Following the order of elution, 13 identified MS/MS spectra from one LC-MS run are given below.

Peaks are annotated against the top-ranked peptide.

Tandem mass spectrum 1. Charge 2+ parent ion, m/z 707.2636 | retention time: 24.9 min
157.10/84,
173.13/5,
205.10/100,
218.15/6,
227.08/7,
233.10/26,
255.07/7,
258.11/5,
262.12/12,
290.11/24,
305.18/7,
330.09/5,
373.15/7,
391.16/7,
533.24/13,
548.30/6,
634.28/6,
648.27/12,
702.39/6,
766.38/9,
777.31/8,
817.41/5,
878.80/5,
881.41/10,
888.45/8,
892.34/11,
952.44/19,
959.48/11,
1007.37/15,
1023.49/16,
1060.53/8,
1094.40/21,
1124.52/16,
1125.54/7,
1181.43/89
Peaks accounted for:
mz,ion
205.10,a2
1181.43,y10
233.10,b2
1094.40,y9
1007.37,y8
533.24,y4
648.27,y5
892.34,y7
777.31,y6
305.18,y3
218.15,y2
Best hit: TMSSDDEDC[+125.0477]SAK (0.90)
Protein: Integrator complex subunit 10 (INTS10, Q9NVR2) | Location: 379-390 | Organism: Homo sapiens

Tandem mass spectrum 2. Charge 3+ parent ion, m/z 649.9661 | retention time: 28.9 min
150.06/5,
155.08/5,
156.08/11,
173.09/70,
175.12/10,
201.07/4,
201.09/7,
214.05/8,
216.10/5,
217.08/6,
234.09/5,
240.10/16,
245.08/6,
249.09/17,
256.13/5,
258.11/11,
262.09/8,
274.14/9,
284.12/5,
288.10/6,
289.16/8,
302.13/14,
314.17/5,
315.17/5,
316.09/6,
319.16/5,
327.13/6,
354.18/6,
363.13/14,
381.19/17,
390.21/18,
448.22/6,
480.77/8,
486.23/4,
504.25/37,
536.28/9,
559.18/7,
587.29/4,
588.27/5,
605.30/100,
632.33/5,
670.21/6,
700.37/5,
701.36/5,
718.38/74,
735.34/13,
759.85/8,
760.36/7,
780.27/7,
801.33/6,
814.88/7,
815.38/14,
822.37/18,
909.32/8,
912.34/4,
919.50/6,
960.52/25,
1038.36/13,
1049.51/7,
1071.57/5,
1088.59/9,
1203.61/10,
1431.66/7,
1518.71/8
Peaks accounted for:
mz,ion
605.30,y5
718.38,y6
173.09,b2
504.25,y4
960.52,y7
390.21,y3
240.10,EQ-H2O internal
815.38,y12-H2O++ isotope
302.13,b3
258.11,EQ internal
175.12,y1
1203.61,y9
1088.59,y8
274.14,a3
536.28,y8-NH3++
480.77,y7++
289.16,y2
759.85,y11++
1518.71,y11
814.88,y12-H2O++
559.18,QSC[+125.0477]D internal
201.09,AE internal
1431.66,y10
288.10,SC[+125.0477]-CO internal
316.09,SC[+125.0477] internal
588.27,y5-NH3
155.08,b2-H2O
701.36,y6-NH3
700.37,y6-H2O
284.12,b3-H2O
216.10,QS internal
486.23,DQK[+114.0429] internal
587.29,y5-H2O
Best hit: TAEQSC[+125.0477]DQK[+114.0429]LTNTNR (0.90)
Protein: E3 ubiquitin-protein ligase UHRF1 (UHRF1, Q96T88) | Location: 492-506 | Organism: Homo sapiens

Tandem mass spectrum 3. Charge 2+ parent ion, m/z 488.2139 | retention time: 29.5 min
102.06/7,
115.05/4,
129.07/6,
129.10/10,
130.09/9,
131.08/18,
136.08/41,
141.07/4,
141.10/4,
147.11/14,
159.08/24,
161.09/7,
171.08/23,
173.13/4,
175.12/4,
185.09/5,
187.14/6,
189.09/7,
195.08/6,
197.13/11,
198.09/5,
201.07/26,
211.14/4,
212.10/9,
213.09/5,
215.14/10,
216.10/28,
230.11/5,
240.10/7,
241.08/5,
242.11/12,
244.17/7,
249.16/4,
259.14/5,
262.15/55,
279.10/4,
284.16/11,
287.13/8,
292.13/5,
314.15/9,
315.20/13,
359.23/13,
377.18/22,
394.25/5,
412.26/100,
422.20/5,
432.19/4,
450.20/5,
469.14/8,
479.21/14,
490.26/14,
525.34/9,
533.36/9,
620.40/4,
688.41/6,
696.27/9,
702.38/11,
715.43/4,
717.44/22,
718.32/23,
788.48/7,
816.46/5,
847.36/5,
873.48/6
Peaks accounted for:
mz,ion
262.15,y2
718.32,y5
377.18,y3
479.21,prec-H2O++
490.26,y4
696.27,b5-H2O
469.14,b3-NH3
102.06,immonium E
240.10,b2-H2O
230.11,a2
847.36,y6
241.08,b2-NH3
Best hit: QEC[+125.0477]LDSR (0.90)
Protein: Proteasome subunit alpha type-1 (PSMA1, P25786) | Location: 90-96 | Organism: Homo sapiens
Probable second peptide in the scan: TGGAYIPPAK [z=2] - y1 147.11, b2 159.08, b3 216.10, b4 287.13, y3 315.20, y4 412.26, b5 450.20, y5 525.34, y8 816.46, y9 873.48

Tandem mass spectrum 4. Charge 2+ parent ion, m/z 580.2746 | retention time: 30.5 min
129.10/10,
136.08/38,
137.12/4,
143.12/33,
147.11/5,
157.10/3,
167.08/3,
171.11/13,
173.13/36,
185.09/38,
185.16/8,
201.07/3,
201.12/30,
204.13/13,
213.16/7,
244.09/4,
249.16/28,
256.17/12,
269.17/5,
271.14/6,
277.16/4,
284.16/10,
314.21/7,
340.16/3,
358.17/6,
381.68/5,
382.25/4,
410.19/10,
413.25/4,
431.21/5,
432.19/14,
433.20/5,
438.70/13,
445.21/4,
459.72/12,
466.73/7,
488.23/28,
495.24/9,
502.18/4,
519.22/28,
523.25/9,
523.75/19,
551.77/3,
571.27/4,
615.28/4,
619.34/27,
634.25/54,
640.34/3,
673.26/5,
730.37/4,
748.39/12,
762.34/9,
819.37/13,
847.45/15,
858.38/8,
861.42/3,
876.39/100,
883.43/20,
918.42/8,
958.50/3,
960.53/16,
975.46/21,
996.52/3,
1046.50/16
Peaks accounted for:
mz,ion
876.39,y6
634.25,y5
185.09,b2
143.12,AV-CO internal
488.23,y7++
519.22,y4
975.46,y7
523.75,y8++
1046.50,y8
432.19,y3
438.70,y6++
204.13,y2
171.11,AV internal
256.17,a3
129.10,y1-H2O
284.16,b3
858.38,y6-H2O
358.17,K[+114.0429]D internal
147.11,y1
673.26,K[+114.0429]DSC[+125.0477] internal
413.25,AVK[+114.0429] internal
571.27,prec-H2O++
445.21,K[+114.0429]DS internal
167.08,b2-H2O
157.10,a2
Best hit: [+42.0106]-AAVK[+114.0429]DSC[+125.0477]GK (0.90)
Protein: Prefoldin subunit 3 (VBP1, P61758) | Location: 2-10 | Organism: Homo sapiens

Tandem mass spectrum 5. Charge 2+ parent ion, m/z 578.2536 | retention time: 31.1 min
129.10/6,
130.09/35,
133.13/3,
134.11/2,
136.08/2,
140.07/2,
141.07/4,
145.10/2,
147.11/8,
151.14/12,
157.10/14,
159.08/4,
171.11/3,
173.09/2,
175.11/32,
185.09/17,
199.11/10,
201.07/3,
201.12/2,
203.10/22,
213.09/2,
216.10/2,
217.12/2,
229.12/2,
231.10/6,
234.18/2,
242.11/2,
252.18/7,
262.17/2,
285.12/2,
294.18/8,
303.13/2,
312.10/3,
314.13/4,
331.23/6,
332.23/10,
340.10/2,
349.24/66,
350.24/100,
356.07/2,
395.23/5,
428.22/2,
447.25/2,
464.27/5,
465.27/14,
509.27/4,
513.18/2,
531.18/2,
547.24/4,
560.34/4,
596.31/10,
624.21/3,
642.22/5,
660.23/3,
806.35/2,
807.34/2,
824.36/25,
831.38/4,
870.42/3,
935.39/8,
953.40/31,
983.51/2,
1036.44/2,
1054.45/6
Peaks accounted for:
mz,ion
130.09,y1-NH3
175.11,a2
953.40,y7
824.36,y6
203.10,b2
185.09,b2-H2O
596.31,y5
935.39,y7-H2O
147.11,y1
294.18,y2
1054.45,y8
129.10,y1-H2O
395.23,y3
314.13,b3-H2O
509.27,y4
807.34,y6-NH3
303.13,SNT internal
1036.44,y8-H2O
806.35,y6-H2O
285.12,SNT-H2O internal
Best hit: TTEC[+125.0477]SNTFK (0.90)
Protein: WD40 repeat-containing protein SMU1 (SMU1, Q2TAY7) | Location: 380-388 | Organism: Homo sapiens

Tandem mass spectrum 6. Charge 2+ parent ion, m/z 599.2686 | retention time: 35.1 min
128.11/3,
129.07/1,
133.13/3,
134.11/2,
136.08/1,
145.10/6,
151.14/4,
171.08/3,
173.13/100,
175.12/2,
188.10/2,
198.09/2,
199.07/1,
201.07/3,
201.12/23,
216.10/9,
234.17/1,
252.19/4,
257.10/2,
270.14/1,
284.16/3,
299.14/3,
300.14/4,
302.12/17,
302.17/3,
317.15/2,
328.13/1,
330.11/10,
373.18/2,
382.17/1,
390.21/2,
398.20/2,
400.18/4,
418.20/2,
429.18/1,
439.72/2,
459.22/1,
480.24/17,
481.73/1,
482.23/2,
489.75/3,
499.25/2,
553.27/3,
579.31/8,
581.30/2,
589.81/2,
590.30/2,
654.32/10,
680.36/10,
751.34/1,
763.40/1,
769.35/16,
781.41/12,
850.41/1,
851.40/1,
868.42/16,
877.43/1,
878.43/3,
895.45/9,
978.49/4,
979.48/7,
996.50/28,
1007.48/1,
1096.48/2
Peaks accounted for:
mz,ion
302.12,a2
769.35,y6
868.42,y7
654.32,y5
330.11,b2
553.27,y4
390.21,y3
175.12,y1
1096.48,y8
373.18,y3-NH3
751.34,y6-H2O
850.41,y7-H2O
136.08,immonium Y
429.18,b3
Best hit: TC[+125.0477]VDTYTNR (0.90)
Protein: Dual E2 ubiquitin-conjugating enzyme/E3 ubiquitin-protein ligase BIRC6 (BIRC6, Q9NR09) | Location: 4442-4450 | Organism: Homo sapiens

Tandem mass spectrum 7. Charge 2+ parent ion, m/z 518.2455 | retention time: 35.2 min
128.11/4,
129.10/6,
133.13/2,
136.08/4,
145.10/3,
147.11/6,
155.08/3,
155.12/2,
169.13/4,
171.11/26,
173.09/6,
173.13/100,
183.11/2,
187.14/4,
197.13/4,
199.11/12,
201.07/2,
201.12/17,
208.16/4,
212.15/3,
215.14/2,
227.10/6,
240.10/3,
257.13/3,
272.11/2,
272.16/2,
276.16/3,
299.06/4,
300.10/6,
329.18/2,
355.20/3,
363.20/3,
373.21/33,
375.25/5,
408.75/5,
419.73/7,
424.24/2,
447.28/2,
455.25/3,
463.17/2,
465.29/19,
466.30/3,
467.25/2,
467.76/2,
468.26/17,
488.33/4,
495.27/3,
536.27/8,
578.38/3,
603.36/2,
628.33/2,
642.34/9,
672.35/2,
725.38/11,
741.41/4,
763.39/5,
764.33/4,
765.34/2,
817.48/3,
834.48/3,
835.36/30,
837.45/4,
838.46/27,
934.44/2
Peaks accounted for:
mz,ion
173.13,a2
373.21,y3
835.36,y6
171.11,VA internal
201.12,b2
199.11,PE-CO internal
536.27,y4
129.10,y1-H2O
227.10,PE internal
147.11,y1
300.10,AC[+125.0477] internal
764.33,y5
136.08,immonium Y
355.20,y3-H2O
276.16,y2
934.44,y7
463.17,AC[+125.0477]Y internal
183.11,b2-H2O
272.16,b3
272.11,AC[+125.0477]-CO internal
Best hit: TVAC[+125.0477]YPEK (0.90)
Protein: Sestrin-2 (SESN2, P58004) | Location: 427-434 | Organism: Homo sapiens

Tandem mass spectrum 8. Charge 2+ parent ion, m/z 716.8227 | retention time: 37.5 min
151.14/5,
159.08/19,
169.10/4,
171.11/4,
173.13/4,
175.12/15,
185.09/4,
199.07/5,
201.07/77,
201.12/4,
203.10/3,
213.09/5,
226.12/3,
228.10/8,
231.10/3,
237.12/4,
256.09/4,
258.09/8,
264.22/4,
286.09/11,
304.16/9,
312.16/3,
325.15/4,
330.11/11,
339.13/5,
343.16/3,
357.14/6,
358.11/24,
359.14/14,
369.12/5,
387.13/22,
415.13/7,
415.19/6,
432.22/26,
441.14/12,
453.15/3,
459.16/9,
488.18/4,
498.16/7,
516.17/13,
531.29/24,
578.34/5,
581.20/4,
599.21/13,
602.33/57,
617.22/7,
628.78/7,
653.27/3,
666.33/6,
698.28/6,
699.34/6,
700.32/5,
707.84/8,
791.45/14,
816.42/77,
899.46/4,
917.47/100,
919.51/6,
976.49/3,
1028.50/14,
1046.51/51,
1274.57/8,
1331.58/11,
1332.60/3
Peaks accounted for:
mz,ion
917.47,y8
816.42,y7
602.33,y5
1046.51,y9
432.22,y3
358.11,C[+125.0477]E internal
531.29,y4
387.13,b3
159.08,b2
175.12,y1
359.14,a3
1028.50,y9-H2O
599.21,b5-H2O
441.14,C[+125.0477]ET-H2O internal
330.11,C[+125.0477]E-CO internal
286.09,GC[+125.0477] internal
459.16,C[+125.0477]ET internal
304.16,y2
1274.57,y10
415.13,GC[+125.0477]E internal
617.22,b5
628.78,y10-H2O++
498.16,b4-H2O
415.19,y3-NH3
698.28,b6-H2O
699.34,y6-H2O
213.09,ET-H2O internal
700.32,y6-NH3
369.12,b3-H2O
899.46,y8-H2O
171.11,AV internal
231.10,ET internal
203.10,ET-CO internal
Best hit: TGC[+125.0477]ETVDAVQER (0.90)
Protein: SUN domain-containing protein 1 (SUN1, O94901) | Location: 497-508 | Organism: Homo sapiens

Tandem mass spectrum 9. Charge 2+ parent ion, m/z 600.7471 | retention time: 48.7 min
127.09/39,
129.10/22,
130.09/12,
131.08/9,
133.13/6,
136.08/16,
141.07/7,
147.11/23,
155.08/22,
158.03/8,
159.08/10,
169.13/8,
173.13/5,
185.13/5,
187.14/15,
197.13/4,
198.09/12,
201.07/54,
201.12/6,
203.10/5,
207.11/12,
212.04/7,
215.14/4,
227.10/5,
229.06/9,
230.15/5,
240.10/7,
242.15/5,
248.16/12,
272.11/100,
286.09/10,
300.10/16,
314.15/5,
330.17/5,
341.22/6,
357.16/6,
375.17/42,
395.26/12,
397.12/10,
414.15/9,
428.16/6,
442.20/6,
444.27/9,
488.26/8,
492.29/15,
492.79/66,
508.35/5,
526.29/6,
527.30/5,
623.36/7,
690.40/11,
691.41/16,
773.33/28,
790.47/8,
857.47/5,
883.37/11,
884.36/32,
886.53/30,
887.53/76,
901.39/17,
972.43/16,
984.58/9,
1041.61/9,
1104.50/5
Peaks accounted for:
mz,ion
272.11,a2
201.07,a1
375.17,y2
884.36,y6-NH3
773.33,y5
147.11,y1
129.10,y1-H2O
901.39,y6
972.43,y7
300.10,b2
130.09,y1-NH3
414.15,QGC[+125.0477] internal
488.26,y3
357.16,y2-H2O
428.16,b3
Best hit: C[+125.0477]AQGC[+125.0477]IC[+125.0477]K (0.90)

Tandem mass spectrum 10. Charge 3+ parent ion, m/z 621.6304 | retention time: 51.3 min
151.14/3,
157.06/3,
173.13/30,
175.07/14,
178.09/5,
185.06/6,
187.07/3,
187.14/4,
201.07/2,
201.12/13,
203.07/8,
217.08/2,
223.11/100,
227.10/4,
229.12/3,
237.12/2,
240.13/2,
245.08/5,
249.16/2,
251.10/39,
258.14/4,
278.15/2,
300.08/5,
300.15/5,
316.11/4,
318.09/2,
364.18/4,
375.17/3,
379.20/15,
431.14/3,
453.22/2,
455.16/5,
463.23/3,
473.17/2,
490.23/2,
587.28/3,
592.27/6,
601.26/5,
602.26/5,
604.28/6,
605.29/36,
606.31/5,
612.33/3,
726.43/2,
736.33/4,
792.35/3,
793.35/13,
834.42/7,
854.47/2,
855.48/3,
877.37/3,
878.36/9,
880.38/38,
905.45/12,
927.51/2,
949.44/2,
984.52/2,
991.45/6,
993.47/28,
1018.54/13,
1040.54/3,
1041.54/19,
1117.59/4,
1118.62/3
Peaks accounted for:
mz,ion
175.07,a2
1018.54,y8
905.45,y7
203.07,b2
834.42,y6
592.27,y5
185.06,b2-H2O
300.08,b3-H2O
463.23,y4
375.17,y3-NH3
318.09,b3
278.15,y2
Best hit: DSDEADLVLAK[GG]EANMK (0.98)
Mods: a diglycine remnant of ubiquitin on K11 | Calculated mass: 1861.8728 Da | Intensity explained: 14% | Protein: Chromobox protein homolog 3 (CBX3, Q13185) | Location: 144-159 | Organism: Homo sapiens | Order not shown by the fragments: D1-S2, E4-V8, A13-N14, M15-K16

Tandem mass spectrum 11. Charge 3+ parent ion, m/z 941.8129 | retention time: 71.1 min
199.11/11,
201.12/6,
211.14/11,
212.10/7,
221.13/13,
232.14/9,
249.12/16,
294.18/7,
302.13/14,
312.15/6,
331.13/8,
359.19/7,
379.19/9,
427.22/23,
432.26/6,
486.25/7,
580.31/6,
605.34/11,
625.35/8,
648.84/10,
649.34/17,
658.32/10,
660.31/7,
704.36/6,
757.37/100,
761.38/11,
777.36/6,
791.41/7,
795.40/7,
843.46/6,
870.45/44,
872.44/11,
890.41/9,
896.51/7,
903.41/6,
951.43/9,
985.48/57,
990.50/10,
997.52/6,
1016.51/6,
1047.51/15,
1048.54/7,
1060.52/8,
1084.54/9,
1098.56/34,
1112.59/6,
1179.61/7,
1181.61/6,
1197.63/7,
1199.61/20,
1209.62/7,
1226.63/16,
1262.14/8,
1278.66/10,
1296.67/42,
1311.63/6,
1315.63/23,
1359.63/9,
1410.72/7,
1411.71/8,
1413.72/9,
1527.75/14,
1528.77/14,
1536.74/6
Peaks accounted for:
mz,ion
757.37,y6
985.48,y8
870.45,y7
1296.67,y11
1098.56,y9
427.22,y7-NH3++
1199.61,y10
302.13,b3
1527.75,b14
199.11,PT internal
761.38,y13-H2O++
211.14,PL internal
648.84,y11++
1278.66,y11-H2O
232.14,y2
379.19,y6++
1084.54,b10
1413.72,b13
625.35,b6
331.13,SEN internal
1410.72,y12
1197.63,b11
212.10,NP internal
660.31,y5
486.25,LDKE internal
997.52,b9
1181.61,y10-H2O
432.26,y4
201.12,SI internal
Best hit: TAEPLLDKESISENPTLDLPC[+125.0477]SIGR (0.90)
Protein: Metal-response element-binding transcription factor 2 (MTF2, Q9Y483) | Location: 417-441 | Organism: Homo sapiens

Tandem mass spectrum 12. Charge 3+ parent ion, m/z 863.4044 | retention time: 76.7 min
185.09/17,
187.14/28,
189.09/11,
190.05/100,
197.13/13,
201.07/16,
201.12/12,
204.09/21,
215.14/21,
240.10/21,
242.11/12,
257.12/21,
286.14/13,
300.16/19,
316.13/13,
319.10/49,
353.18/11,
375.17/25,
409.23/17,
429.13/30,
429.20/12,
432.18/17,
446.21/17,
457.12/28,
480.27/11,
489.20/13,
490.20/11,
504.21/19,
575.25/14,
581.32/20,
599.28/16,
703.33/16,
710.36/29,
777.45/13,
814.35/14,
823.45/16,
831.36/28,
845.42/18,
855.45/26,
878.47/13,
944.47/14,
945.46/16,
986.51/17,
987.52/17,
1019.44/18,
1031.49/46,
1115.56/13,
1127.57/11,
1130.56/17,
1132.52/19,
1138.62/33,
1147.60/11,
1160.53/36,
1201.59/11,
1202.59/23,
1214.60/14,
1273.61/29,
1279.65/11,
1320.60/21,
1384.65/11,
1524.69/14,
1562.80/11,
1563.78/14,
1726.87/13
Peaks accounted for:
mz,ion
1031.49,y8
1160.53,y9
1273.61,y10
831.36,y6
375.17,b3
504.21,b4
446.21,y3
599.28,b5-H2O
814.35,y6-NH3
575.25,y4
189.09,b2
1384.65,y11-NH3
Best hit: TSWELQDAQQQLESLQQEAC[+125.0477]K (0.90)
Protein: EF-hand calcium-binding domain-containing protein 4B (CRACR2A, Q9BSW2) | Location: 322-342 | Organism: Homo sapiens

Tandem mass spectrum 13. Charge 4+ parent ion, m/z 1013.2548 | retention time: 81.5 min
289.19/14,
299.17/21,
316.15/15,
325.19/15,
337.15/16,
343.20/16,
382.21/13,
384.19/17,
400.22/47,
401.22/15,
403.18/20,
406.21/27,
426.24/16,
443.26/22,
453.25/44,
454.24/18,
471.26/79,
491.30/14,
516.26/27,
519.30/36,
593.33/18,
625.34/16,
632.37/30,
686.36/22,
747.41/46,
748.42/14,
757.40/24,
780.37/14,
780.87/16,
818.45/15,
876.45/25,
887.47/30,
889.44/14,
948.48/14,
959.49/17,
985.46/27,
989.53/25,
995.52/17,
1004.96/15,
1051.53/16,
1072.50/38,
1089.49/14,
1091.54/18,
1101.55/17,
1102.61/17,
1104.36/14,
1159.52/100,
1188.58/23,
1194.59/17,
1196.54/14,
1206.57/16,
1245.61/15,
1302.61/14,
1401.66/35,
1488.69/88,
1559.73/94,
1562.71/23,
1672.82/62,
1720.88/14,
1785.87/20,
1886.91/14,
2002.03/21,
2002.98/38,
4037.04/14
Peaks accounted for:
mz,ion
1159.52,y9
1559.73,y12
1488.69,y11
471.26,b5
1672.82,y13
400.22,b4
453.25,b5-H2O
1072.50,y8
519.30,PGPPGL internal
1401.66,y10
406.21,PGPPG internal
516.26,y3
985.46,y7
876.45,b10
989.53,b11
757.40,y6
686.36,y5
443.26,a5
299.17,VQA internal
1785.87,y14
403.18,y2
593.33,PPGLLD internal
454.24,b5-NH3
1102.61,b12
1101.55,y18++
780.87,y12++ isotope
625.34,b7
316.15,TVD internal
1302.61,y22++
780.37,y12++
1886.91,y15
382.21,b4-H2O
Best hit: ATVQAPGPPGLLDGTADDATTVDTLLASK[+114.0429]SSC[+125.0477]AGLLC[+125.0477]R (0.90)
Protein: Integrator complex assembly factor BRAT1 (BRAT1, Q6PJG6) | Location: 330-367 | Organism: Homo sapiens

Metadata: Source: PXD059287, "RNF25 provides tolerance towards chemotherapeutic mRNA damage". The sample was obtained from Homo sapiens. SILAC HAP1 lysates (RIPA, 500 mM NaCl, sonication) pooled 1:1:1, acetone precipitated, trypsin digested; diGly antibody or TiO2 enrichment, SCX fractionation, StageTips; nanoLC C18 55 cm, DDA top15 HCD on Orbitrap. Experimental condition: strain: HAP1; material: cells; dose: 5 µM; time: 4 hours; extract: diGly (ubiquitin remnant) peptide enrichment. The enzyme used for digestion was trypsin. Instrument used: Q Exactive Plus. Fragmentation used: HCD.